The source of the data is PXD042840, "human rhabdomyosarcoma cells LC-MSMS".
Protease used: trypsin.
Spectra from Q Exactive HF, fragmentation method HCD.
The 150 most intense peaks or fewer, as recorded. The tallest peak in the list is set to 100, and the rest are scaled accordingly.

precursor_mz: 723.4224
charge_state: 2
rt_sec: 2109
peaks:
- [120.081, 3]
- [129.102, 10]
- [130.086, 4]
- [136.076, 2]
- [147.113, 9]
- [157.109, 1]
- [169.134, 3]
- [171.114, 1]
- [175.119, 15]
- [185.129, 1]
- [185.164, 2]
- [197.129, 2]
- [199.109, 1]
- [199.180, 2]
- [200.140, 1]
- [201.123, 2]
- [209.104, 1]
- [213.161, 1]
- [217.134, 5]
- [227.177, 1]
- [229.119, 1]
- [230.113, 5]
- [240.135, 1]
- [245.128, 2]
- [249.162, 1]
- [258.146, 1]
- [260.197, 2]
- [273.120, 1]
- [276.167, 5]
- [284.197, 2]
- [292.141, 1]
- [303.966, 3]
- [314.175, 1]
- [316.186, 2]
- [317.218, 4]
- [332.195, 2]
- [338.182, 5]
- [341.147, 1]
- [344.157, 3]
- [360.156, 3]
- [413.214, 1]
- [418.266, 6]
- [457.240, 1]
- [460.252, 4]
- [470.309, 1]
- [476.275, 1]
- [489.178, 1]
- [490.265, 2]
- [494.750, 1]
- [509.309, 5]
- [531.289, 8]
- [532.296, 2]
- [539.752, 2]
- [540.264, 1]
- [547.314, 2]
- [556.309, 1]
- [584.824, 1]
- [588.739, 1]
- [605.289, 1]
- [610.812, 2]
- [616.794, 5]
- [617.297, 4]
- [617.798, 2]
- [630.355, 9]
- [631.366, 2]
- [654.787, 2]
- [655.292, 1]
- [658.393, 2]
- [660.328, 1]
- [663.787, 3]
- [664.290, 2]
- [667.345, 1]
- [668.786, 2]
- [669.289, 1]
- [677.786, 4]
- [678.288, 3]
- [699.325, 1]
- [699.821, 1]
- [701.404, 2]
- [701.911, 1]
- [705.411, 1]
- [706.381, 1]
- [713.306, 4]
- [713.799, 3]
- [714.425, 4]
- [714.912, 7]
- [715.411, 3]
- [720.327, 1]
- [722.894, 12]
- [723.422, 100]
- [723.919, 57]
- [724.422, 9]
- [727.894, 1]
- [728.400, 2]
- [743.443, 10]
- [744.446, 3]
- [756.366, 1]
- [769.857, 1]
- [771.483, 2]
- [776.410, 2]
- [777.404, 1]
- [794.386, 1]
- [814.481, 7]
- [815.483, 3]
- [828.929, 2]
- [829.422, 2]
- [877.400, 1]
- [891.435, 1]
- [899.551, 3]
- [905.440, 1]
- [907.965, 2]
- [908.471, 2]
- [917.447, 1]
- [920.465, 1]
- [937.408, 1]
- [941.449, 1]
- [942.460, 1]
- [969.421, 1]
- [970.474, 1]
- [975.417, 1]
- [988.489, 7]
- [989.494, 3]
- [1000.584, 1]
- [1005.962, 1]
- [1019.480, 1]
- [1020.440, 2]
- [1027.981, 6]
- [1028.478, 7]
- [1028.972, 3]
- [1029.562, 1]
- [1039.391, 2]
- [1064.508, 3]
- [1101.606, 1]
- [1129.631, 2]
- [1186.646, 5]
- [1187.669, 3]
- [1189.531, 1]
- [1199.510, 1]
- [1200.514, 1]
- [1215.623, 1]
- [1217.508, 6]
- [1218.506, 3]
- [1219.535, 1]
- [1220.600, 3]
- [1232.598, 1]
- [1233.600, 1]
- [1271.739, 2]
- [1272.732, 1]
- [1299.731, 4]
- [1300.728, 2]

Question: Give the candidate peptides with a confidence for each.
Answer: RLTVTSLQETGLK - confident, 99%

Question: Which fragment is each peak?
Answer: y1 = 147.11; y2 = 260.20; y3 = 317.22; y4 = 418.27; y5 = 547.31; y6^2 = 338.18; b4 = 470.31; b6 = 658.39; b7 = 771.48; b10 = 1129.63; b11 = 1186.65; b12 = 1299.73; y1-H2O = 129.10; y1-NH3 = 130.09; y12-H2O = 1271.74; b10-H2O^2 = 556.31; b11-H2O^2 = 584.82; precursor-H2O^2 = 714.43; precursor-NH3^2 = 714.91; precursor^2 = 723.42; precursor-NH3^2 isotope = 715.41; precursor^2 isotope = 723.92; precursor^2 2nd isotope = 724.42; y12-H2O isotope = 1272.73; b12 isotope = 1300.73

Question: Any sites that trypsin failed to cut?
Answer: No cut occurred after R1, so the count is 1.